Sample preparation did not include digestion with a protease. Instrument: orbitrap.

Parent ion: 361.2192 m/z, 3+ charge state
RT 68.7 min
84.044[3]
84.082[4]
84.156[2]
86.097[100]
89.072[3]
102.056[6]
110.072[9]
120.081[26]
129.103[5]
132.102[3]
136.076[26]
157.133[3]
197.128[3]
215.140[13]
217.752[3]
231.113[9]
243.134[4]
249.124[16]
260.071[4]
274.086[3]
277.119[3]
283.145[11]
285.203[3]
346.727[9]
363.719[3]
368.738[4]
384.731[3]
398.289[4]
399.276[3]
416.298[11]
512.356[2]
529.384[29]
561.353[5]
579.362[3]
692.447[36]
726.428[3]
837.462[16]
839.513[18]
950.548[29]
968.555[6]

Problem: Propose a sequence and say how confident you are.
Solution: LEFYLRKI
How sure: 0.99

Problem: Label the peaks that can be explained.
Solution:
86.097 immonium L/I
692.447 y5
529.384 y4
950.548 b7
120.081 immonium F
136.076 immonium Y
839.513 y6
249.124 int EF-CO
215.140 a2
416.298 y3
346.727 y5++
968.555 y7
102.056 immonium E
561.353 int YLRK
243.134 b2
84.082 immonium K-NH3
398.289 y3-H2O
84.044 immonium E-H2O
132.102 y1
277.119 int EF
285.203 int RK
399.276 y3-NH3
512.356 y4-NH3

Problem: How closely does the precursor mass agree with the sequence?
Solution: Expected m/z 361.2183; deviation +2.4 ppm.